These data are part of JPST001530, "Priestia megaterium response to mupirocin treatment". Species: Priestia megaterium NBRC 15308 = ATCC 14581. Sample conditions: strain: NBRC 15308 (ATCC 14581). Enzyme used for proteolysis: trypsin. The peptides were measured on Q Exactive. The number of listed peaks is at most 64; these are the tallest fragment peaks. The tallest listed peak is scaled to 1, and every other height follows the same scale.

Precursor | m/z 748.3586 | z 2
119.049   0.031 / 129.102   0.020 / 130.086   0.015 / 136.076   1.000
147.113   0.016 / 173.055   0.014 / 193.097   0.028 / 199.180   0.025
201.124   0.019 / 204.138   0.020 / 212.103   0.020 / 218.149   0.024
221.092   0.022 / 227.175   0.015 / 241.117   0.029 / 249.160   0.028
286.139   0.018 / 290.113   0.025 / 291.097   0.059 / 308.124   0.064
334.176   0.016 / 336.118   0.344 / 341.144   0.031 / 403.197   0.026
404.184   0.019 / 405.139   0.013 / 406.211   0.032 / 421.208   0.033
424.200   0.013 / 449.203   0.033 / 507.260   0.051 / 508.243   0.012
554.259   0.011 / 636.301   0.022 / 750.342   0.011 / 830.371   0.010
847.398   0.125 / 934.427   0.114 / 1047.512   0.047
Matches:
#1 DGYILSPNETGMAK [99%]
PTMs: none
Chemical formula: C64H102N16O23S
Calculated mass: 1494.7024 Da
Precursor error: +0.1 ppm
Share of listed intensity explained: 88%
Cleavages seen: 11 of 13
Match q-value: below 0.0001
Protein: Penicillin-binding protein 1A/1B (ponA, A0A0B6AZ34)
Order not shown by the fragments: D1-G2, G11-M12
Assignments:
147.113	y1
218.149	y2
406.211	y4
507.260	y5
636.301	y6
750.342	y7
847.398	y8
424.200	y8^2+
934.427	y9
1047.512	y10
173.055	b2
336.118	b3
449.203	b4
129.102	y1-H2O
130.086	y1-NH3
201.124	y2-NH3
830.371	y8-NH3
308.124	a3
421.208	a4
193.097	internal-GY-CO
199.180	internal-IL-CO
212.103	internal-PN
221.092	internal-GY
227.175	internal-IL
334.176	internal-GYI
341.144	internal-PNE
136.076	immonium Y